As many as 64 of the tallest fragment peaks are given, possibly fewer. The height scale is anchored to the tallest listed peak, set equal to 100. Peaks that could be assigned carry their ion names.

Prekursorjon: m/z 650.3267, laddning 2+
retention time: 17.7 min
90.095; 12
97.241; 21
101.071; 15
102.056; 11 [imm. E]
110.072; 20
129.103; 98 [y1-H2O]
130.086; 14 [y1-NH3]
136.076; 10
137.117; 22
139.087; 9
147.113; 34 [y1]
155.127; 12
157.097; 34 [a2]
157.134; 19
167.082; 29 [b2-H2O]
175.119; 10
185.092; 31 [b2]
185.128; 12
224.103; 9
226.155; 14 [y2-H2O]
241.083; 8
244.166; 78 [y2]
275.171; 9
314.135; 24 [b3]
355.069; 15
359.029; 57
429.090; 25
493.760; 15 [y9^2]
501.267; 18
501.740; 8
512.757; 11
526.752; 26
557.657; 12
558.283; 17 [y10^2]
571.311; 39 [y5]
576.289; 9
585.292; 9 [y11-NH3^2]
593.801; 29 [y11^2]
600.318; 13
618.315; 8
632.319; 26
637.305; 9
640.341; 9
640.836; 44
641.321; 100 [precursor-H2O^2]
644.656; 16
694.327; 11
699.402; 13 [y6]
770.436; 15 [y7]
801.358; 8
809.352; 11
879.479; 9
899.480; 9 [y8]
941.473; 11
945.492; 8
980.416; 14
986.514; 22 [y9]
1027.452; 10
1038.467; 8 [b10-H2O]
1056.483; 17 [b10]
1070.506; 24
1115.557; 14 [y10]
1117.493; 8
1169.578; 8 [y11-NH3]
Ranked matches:
* (+42.01)-AAESEAKPTEPK (leaning)
Measured neutral mass: 1298.639 Da

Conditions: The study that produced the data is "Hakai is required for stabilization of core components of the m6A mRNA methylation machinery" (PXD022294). Species: Drosophila melanogaster. Conditions of this sample: strain: S2R+; material: cells; silac mix: Hakai knockdown (heavy) vs lacZ control knockdown (light), forward. Digestion of the proteins employed trypsin. Acquisition: HCD on Q Exactive Plus.